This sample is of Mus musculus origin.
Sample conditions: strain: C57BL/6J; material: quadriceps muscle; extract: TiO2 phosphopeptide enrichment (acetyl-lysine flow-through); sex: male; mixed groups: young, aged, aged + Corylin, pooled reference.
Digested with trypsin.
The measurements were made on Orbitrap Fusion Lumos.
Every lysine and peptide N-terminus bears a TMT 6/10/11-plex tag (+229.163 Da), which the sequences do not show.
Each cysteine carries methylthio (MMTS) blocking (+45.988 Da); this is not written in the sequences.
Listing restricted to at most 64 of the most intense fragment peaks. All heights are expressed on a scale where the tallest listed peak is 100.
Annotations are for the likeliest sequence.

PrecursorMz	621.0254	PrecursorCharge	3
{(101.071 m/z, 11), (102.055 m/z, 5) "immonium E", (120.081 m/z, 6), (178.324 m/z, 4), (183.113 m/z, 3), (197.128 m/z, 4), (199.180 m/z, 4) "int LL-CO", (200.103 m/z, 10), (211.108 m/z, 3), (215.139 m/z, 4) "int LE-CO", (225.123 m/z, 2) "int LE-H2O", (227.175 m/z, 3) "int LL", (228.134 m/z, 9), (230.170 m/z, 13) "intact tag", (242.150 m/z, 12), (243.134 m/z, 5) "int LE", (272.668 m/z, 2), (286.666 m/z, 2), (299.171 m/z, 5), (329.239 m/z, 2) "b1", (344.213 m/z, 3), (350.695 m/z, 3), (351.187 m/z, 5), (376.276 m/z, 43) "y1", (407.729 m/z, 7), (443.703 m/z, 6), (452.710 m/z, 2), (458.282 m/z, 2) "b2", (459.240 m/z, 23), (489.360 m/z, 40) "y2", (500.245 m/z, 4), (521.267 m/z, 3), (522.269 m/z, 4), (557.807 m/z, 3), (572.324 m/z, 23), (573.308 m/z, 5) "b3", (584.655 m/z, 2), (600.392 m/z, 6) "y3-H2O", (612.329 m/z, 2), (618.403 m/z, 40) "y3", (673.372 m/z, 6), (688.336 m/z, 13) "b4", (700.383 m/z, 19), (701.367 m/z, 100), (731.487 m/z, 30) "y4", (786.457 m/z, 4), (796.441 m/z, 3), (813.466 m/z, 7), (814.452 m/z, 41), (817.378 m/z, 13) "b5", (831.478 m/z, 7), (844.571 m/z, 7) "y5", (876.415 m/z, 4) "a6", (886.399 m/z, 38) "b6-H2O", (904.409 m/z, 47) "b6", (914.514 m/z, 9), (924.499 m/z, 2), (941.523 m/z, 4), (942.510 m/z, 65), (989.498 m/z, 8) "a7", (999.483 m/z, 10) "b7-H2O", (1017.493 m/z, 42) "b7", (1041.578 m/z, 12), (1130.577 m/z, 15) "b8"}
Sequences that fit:
- VEDDESLLLELK (99%)
PTMs: only the fixed ones; Formula: C77[13C]8H143N15[15N]2O28; Theoretical neutral mass: 1860.0498 Da; Error: +2.5 ppm; Share of listed intensity explained: 48%; From protein: Caveolae-associated protein 4 (Cavin4, A2AMM0); Species: Mus musculus; Observed mass: 1860.054 Da; Order not shown by the fragments: none